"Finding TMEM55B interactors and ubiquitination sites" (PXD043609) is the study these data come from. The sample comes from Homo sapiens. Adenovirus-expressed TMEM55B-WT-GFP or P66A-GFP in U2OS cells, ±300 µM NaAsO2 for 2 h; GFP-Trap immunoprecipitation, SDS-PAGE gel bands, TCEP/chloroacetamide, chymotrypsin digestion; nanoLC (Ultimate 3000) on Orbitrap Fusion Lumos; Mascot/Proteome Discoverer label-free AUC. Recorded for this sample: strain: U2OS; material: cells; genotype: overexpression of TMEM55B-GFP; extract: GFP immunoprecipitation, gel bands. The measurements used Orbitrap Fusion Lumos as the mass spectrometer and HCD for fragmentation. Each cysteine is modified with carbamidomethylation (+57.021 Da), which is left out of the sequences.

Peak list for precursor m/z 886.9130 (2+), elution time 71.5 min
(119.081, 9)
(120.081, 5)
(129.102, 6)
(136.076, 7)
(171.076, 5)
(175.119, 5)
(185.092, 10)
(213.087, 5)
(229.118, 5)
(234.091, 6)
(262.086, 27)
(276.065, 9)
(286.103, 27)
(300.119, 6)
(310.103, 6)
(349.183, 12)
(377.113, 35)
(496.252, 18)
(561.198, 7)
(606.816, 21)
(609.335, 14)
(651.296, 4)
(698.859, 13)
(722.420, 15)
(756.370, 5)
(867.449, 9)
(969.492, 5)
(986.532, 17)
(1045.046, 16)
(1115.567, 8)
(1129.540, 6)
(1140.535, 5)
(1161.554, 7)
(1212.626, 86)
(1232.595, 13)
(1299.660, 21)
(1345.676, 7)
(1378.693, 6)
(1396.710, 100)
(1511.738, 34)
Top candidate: TCDPSPETYLLFSSR - 99%
Share of listed intensity explained: 79%
Protein match: Low-density lipoprotein receptor-related protein 4 (LRP4, O75096)
Residues: 1347-1361
Taxon: Homo sapiens
Residues the ladder does not order: T1-C2, T8-Y9
Explained peaks:
- 1396.710: y_12
- 1212.626: y_10
- 377.113: b_3
- 1511.738: y_13
- 262.086: b_2
- 606.816: y_10(2+)
- 1299.660: y_11
- 496.252: y_4
- 986.532: y_8
- 722.420: y_6
- 609.335: y_5
- 698.859: y_12(2+)
- 349.183: y_3
- 185.092: int(PS)
- 276.065: int(CD)
- 1115.567: y_9
- 561.198: b_5
- 136.076: immonium Y
- 234.091: a_2
- 300.119: int(DPS)
- 1378.693: y_12-H2O
- 175.119: y_1
- 120.081: immonium F
- 213.087: int(DP)
- 756.370: y_13(2+)